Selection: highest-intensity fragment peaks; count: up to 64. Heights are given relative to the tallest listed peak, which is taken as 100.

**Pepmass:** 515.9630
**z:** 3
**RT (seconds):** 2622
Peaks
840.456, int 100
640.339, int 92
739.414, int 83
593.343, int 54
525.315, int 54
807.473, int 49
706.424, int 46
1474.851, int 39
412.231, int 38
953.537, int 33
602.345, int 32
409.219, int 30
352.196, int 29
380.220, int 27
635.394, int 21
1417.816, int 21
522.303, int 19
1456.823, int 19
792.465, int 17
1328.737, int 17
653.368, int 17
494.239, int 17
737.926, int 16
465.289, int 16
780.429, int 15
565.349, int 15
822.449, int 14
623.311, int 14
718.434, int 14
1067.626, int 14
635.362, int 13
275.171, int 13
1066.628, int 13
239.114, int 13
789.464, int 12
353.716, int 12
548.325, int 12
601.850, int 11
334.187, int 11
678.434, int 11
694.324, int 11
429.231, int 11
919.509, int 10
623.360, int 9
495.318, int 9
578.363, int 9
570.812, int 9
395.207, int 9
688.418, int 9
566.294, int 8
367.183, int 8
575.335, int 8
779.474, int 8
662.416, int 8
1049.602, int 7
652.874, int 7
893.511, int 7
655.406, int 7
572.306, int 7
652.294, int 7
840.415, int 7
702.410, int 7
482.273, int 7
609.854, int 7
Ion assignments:
  840.456 y7
  640.339 y5
  739.414 y6
  593.343 b6
  525.315 y4
  807.473 b8
  706.424 b7
  1474.851 y13
  412.231 y3
  953.537 y8
  602.345 y10^2+
  409.219 internal GLTH
  352.196 internal LTH
  1417.816 y12
  1456.823 y13-18
  494.239 internal DLHQ
  737.926 y13^2+
  565.349 a6
  822.449 y7-18
  623.311 y5-17
  1067.626 y9 M+1
  275.171 y2
  1066.628 y9
  239.114 internal TH
  789.464 b8-18
  353.716 b7^2+
  334.187 internal LTH-18
  678.434 a7
  395.207 y3-17
  688.418 b7-18
  575.335 b6-18
  779.474 a8
  1049.602 y9-17
  652.874 y11^2+
Likeliest peptide: AGLTHLITVDLHQK [0.99]
Mods: none; Molecular formula: C69H116N20O20; Monoisotopic mass: 1544.8675 Da; Explained intensity: 73%; Bonds covered: 12 of 13; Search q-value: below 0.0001

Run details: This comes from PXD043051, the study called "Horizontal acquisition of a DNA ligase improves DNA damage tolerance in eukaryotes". The sample is from Adineta vaga. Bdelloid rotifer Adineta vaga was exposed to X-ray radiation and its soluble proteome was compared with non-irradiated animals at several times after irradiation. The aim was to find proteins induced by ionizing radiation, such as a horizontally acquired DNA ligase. Protein digestion was performed with trypsin. Mass spectrometer: timsTOF Pro.